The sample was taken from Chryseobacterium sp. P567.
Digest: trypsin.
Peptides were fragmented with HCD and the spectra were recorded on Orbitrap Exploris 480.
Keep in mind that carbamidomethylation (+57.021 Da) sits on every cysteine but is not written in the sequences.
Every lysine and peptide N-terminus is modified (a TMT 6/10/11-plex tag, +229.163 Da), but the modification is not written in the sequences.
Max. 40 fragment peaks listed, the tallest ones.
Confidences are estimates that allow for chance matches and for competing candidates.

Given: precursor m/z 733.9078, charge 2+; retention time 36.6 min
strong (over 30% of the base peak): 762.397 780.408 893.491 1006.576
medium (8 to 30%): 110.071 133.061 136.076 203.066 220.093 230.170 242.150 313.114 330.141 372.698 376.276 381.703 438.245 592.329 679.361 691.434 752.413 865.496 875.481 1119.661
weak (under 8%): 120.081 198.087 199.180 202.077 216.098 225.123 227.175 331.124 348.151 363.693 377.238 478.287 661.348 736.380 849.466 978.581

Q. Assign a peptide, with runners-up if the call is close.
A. FTNSTLLLQSN (prob. 99%)

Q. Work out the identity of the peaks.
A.
893.491 b6
780.408 b5
1006.576 b7
762.397 b5-H2O
133.061 y1
230.170 cleaved tag
220.093 y2
330.141 y3-H2O
679.361 b4
865.496 a6
242.150 internal LQ
875.481 y8
1119.661 b8
203.066 y2-NH3
752.413 a5
592.329 b3
199.180 internal LL-CO
377.238 b1
978.581 a7
216.098 internal TN
198.087 internal TN-H2O
478.287 b2
227.175 internal LL
348.151 y3
331.124 y3-NH3
661.348 b4-H2O
120.081 immonium F

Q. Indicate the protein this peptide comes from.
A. histidine kinase (EU348_07435, A0A411DKY7, Chryseobacterium indologenes), residues 384 to 394; number of other genes with the same peptide: 2.